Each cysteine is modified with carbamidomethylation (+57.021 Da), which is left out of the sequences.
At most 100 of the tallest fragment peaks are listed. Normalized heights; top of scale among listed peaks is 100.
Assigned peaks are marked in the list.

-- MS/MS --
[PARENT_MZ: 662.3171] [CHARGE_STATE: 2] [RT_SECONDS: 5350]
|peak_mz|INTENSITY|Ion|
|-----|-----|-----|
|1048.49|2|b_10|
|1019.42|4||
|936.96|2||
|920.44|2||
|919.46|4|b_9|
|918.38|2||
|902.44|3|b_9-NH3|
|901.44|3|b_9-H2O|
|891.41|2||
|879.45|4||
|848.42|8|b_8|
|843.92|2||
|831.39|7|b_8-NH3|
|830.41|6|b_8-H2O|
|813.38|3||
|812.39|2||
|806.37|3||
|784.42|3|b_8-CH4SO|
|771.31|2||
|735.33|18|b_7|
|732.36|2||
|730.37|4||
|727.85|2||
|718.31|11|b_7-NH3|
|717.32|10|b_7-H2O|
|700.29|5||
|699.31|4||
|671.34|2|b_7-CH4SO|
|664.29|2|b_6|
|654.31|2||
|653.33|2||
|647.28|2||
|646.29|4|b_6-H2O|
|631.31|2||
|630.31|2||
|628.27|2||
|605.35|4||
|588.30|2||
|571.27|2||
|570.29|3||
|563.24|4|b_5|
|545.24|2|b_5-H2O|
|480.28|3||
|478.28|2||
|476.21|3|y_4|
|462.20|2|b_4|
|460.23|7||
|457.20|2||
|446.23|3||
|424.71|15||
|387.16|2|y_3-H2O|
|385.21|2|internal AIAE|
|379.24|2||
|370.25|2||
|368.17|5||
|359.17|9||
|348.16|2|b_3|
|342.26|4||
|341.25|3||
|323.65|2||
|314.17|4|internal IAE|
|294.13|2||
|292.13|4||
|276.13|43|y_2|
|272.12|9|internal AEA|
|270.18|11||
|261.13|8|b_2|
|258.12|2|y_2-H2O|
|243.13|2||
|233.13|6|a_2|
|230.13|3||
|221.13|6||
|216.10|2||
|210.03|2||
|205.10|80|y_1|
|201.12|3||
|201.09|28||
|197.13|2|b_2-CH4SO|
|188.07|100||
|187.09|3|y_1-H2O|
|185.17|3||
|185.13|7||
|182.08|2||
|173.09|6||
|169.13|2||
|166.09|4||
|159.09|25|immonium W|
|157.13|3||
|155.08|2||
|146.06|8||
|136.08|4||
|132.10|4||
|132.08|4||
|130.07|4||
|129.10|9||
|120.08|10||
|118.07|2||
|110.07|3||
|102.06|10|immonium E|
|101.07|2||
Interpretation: M[Oxidation]LSNTTAIAEAW [0.99]
Mods: oxidation on M1; Calculated mass: 1322.6177 Da; Explained intensity: 44%; Bond coverage: 10 of 11; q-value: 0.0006; Neutral mass: 1322.620 Da; Stretches of unproven order: M1-L2

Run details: Material from Homo sapiens was analysed. Experimental condition: material: prefrontal cortex, sarkosyl-insoluble filament extract; clinical group: FTLD-TDP type C; extract: sarkosyl-insoluble, chymotrypsin digest; fraction: 3. The proteins underwent chymotrypsin digestion. The fragmentation method was HCD, and the measurements were made on Q Exactive Plus.